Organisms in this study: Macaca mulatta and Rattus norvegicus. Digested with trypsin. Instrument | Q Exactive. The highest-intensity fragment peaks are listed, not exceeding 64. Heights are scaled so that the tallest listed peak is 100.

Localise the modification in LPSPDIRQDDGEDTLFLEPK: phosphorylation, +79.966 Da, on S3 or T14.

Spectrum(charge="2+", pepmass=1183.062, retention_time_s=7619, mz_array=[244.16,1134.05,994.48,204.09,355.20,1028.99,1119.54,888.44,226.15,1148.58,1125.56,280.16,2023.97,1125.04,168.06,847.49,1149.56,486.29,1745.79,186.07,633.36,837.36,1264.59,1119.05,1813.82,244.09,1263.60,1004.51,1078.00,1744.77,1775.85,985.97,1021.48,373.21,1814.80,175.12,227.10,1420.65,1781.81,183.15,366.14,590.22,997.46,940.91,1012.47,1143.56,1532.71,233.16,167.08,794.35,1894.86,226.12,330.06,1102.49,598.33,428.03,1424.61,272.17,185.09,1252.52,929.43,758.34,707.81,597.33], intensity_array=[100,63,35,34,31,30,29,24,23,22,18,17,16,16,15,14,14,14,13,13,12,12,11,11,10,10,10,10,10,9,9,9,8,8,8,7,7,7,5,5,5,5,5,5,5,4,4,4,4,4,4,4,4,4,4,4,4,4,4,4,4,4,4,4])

site: S3 | peptide: LPS[Phospho]PDIRQDDGEDTLFLEPK. S3, not T14, is consistent with y15^2+ at 888.44, y17^2+ at 994.48 and y10 at 1148.58.

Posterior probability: 0.90
Ion assignments: y2 (244.16), y3 (373.21), y4 (486.29), y5 (633.36), y7 (847.49), y10 (1148.58), y11 (1263.60), y15 (1775.85), y15^2+ (888.44), y17^2+ (994.48), b5 (590.22), b9 (1102.49), y2-H2O (226.15), y3-H2O (355.20), y17-NH3^2+ (985.97), y18-H3PO4^2+ (1028.99), b3-H3PO4 (280.16), b9-H3PO4 (1004.51), b10-H3PO4 (1119.54), b16-H3PO4 (1781.81), b18-H3PO4 (2023.97), b18-H3PO4^2+ (1012.47), a2 (183.15), parent-H3PO4^2+ (1134.05), int. EP (227.10), int. QD (244.09), y11 isotope (1264.59)